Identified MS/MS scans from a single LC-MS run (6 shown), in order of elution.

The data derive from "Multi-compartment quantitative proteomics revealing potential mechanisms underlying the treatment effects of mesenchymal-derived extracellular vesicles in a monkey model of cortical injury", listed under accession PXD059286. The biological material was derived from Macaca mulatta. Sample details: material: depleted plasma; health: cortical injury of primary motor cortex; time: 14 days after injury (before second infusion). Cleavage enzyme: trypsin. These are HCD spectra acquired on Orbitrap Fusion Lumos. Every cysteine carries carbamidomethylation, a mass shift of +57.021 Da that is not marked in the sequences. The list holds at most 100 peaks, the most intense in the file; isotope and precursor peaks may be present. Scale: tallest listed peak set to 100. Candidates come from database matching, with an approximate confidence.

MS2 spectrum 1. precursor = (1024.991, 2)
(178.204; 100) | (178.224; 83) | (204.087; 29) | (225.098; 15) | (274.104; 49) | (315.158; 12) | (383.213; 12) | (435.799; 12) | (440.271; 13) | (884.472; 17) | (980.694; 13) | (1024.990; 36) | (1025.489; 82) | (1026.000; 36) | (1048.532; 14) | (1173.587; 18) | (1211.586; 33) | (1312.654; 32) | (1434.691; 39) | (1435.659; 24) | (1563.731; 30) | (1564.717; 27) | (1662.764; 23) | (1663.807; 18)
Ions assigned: y7 884.47, y11 1434.69, y12 +E 1563.73, b3 +TGD 274.10, precursor^2 1024.99, precursor^2 M+1 1025.49
Proposed sequence: TGDIVEFDCKYGYRPTK, fairly high, 90%

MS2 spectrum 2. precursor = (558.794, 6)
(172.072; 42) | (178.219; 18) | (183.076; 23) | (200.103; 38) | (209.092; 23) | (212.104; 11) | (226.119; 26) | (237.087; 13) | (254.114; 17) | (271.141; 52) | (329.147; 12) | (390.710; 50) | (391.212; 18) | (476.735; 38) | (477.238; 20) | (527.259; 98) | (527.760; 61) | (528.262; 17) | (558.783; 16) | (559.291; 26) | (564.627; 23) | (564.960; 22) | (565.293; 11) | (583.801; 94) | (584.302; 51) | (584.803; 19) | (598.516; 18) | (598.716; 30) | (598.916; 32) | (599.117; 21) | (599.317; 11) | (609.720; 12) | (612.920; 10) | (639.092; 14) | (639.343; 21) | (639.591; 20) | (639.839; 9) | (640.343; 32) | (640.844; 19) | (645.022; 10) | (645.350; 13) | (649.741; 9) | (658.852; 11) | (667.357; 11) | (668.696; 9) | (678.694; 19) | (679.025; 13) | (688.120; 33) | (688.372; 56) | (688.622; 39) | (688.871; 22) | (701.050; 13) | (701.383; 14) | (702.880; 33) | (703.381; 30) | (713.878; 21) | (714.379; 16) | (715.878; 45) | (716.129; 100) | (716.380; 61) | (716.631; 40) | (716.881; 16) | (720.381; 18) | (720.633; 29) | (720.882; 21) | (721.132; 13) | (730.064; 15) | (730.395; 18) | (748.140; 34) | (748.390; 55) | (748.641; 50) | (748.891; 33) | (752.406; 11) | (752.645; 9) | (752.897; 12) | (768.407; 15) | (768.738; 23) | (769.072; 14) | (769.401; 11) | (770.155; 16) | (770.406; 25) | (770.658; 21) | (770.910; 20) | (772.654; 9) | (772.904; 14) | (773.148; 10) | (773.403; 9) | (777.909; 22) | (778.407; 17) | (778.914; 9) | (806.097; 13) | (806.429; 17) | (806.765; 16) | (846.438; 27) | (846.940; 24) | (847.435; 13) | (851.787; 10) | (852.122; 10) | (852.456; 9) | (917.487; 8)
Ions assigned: y6^2 390.71, y8^2 +GD 476.74, y9^2 +T 527.26, y10^2 +L 583.80, y11^2 +L 640.34, y12^2 +F 713.88, y13^2 +Q 777.91, y14^2 +H 846.44, y14^3 564.63, y16^3 +IK 645.02, y17^3 +A 668.70, y18^3 +P 701.05, y19^3 +S 730.06, y20^3 +D 768.41, y21^3 +L 806.10, y22^3 +H 851.79, b2 +NG 172.07, b3 +V 271.14, b3-NH3 254.11, AQE internal 329.15, y6^2 M+1 391.21, y8^2 M+1 477.24, y9^2 M+1 527.76, y9^2 M+2 528.26, y14^3 M+1 564.96, y14^3 M+2 565.29, y10^2 M+1 584.30, y10^2 M+2 584.80, y11^2 M+1 640.84, y18^3 M+1 701.38, y12^2 M+1 714.38, y19^3 M+1 730.40, y20^3 M+1 768.74, y20^3 M+2 769.07, y20^3 M+3 769.40, y13^2 M+1 778.41, y13^2 M+2 778.91, y21^3 M+1 806.43, y21^3 M+2 806.77, y14^2 M+1 846.94, y14^2 M+2 847.44, y22^3 M+1 852.12, y22^3 M+2 852.46
Proposed sequence: NGVAQEPVHLDSPAIKHQFLLTGDTQGRYR, high, 99%

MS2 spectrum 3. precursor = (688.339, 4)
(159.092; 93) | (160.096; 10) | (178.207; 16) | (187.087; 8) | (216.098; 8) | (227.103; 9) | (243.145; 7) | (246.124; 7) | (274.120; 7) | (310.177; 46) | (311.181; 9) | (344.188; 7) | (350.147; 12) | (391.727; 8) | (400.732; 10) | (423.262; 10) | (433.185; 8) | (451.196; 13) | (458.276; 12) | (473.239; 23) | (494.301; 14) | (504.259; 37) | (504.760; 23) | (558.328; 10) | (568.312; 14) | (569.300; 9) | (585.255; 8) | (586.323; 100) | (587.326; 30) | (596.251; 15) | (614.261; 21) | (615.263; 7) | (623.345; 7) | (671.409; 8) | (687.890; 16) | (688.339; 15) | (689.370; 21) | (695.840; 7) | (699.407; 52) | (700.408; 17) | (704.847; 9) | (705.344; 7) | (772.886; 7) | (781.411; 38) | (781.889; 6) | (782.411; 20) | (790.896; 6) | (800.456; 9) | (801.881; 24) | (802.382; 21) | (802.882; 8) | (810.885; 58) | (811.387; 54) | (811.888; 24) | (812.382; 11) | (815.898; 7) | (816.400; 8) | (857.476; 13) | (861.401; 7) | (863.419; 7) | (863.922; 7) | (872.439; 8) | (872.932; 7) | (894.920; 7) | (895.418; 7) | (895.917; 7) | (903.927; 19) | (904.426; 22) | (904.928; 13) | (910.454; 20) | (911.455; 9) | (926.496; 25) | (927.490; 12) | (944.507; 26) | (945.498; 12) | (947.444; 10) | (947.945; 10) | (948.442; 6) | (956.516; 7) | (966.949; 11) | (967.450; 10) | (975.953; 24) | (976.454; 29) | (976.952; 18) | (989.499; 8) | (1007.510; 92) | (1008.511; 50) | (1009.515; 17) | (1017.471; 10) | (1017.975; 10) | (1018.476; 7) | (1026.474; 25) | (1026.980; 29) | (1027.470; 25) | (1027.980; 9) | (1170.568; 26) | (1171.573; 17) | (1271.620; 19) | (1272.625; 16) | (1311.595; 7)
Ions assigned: y2 +YK 310.18, y3 +I 423.26, y4 +A 494.30, y5 +E 623.35, y7 +GT 781.41, y8 +E 910.45, y9 +P 1007.51, y9^2 504.26, y10 +Y 1170.57, y11 +T 1271.62, y12^2 +H 704.85, y14^2 +PD 810.89, y15^2 +W 903.93, y16^2 +S 947.44, y17^2 +G 975.95, y18^2 +T 1026.47, b2 +KN 243.15, b4 +TE 473.24, b5 +I 586.32, b6 +L 699.41, b7 +T 800.46, b7^2 400.73, b8 +G 857.48, b9 +S 944.51, b14^2 790.90, y9-H2O 989.50, y12-H2O^2 695.84, y14-H2O^2 801.88, y15-H2O^2 894.92, y17-H2O^2 966.95, y18-H2O^2 1017.47, b5-H2O 568.31, b5-NH3 569.30, b7-H2O^2 391.73, b9-H2O 926.50, b14-H2O^2 781.89, b15-H2O^2 863.42, a5 558.33, a6 671.41, precursor^4 688.34, NT internal 216.10, PE internal 227.10, SW-CO internal 246.12, SW internal 274.12, PDH internal 350.15, PDHT internal 451.20, PEGTEA internal 585.26, PDHTY internal 614.26, W immonium 159.09, W immonium M+1 160.10, y2 M+1 311.18, y9^2 M+1 504.76, b5 M+1 587.33, PDHTY internal M+1 615.26, b6 M+1 700.41, y12^2 M+1 705.34, y7 M+1 782.41, y14-H2O^2 M+1 802.38, y14-H2O^2 M+2 802.88, y14^2 M+1 811.39, y14^2 M+2 811.89, b15-H2O^2 M+1 863.92, y15-H2O^2 M+1 895.42, y15-H2O^2 M+2 895.92, y15^2 M+1 904.43, y15^2 M+2 904.93, y8 M+1 911.46, y16^2 M+1 947.95, y16^2 M+2 948.44, y17-H2O^2 M+1 967.45, y17^2 M+1 976.45, y17^2 M+2 976.95, y9 M+1 1008.51, y9 M+2 1009.52, y18-H2O^2 M+1 1017.98, y18-H2O^2 M+2 1018.48, y18^2 M+1 1026.98, y10 M+1 1171.57, y11 M+1 1272.63
Proposed sequence: KNTEILTGSWPDHTYPEGTEAIYK, high, 99%

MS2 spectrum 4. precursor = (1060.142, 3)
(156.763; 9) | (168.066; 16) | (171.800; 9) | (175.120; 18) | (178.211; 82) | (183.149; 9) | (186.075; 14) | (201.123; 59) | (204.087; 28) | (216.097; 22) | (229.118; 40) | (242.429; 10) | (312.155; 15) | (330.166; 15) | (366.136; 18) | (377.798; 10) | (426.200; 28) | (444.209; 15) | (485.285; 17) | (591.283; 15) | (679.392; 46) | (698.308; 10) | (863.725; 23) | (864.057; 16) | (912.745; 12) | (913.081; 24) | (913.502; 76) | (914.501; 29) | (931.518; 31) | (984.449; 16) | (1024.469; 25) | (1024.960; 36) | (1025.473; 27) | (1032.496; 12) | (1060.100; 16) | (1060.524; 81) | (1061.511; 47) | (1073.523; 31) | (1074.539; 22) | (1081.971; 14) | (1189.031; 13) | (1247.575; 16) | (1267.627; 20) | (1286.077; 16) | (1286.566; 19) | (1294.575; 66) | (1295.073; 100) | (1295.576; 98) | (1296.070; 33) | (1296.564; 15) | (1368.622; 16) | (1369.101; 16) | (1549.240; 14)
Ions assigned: y1 +R 175.12, y5 679.39, y7 +PH 913.50, y8 +C 1073.52, y10 +GH 1267.63, y16^2 1024.47, y17^2 +D 1081.97, y21^2 1294.58, b2 +DL 229.12, b3 +T 330.17, b4 +N 444.21, b5 +F 591.28, y21-NH3^2 1286.08, b3-H2O 312.16, b4-H2O 426.20, a2 201.12, TN internal 216.10, y7 M+1 914.50, y21^2 M+1 1295.07, y21^2 M+2 1295.58, y21^2 M+3 1296.07
Proposed sequence: DLTNFPDNVDHQEEEQGHCPHPFFIR, fairly high, 90%

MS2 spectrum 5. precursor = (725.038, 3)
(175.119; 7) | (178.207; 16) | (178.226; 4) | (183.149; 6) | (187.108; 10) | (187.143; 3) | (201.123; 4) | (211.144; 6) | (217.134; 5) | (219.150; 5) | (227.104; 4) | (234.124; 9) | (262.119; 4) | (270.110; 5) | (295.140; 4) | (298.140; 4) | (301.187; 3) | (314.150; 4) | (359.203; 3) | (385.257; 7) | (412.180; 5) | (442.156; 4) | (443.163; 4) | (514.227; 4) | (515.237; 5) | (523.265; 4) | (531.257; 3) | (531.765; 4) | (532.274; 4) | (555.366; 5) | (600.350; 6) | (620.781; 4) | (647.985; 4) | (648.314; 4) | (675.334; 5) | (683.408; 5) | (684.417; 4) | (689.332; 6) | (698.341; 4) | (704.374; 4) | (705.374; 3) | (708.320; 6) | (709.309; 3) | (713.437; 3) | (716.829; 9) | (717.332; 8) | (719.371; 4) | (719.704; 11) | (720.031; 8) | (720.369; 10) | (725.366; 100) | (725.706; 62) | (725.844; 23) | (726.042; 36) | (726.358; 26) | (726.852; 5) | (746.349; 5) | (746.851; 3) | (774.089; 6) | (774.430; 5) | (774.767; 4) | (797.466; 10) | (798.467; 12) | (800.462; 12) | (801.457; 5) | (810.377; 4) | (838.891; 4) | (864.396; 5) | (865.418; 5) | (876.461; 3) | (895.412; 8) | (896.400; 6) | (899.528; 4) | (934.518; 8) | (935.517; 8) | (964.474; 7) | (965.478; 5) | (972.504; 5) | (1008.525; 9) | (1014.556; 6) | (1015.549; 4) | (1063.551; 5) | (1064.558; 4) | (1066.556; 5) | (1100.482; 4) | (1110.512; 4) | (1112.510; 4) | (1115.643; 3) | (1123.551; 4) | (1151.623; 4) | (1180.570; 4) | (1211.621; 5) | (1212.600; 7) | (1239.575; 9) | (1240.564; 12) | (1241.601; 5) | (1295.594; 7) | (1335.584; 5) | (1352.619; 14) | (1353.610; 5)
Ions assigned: y1 +R 175.12, y3 +PL 385.26, y5 +GL 555.37, y6 +Q 683.41, y7 +N 797.47, y8 +H 934.52, y9 +E 1063.55, y9^2 532.27, b6 704.37, b7 +C 864.40, b10 +VFE 1239.58, a2 187.14, precursor-NH3^3 719.37, y6 M+1 684.42, b6 M+1 705.37, y8 M+1 935.52, y9 M+1 1064.56
Proposed sequence: TIRDAFCVFEHNQGLPLR, fairly high, 90%

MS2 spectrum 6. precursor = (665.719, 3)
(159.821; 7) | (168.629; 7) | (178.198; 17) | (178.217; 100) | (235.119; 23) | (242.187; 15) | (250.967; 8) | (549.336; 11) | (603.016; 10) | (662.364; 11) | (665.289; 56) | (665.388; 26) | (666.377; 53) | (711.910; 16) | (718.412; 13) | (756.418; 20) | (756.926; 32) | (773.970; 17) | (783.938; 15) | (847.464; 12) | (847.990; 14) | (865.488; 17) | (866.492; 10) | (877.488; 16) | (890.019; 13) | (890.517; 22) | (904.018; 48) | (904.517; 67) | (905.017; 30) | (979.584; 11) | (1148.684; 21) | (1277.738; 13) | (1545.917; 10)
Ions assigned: y7 865.49, y10 +GLL 1148.68, y11 +E 1277.74, y13^2 +PH 756.42, y15^2 +LE 877.49, b2 +LK 242.19, b6 718.41, b7 +E 847.46, b13^2 773.97, b15^2 +PY 904.02, y13^2 M+1 756.93, y7 M+1 866.49, b15^2 M+1 904.52, b15^2 M+2 905.02
Proposed sequence: LKLEPHEGLLLRFPYVA, fairly high, 90%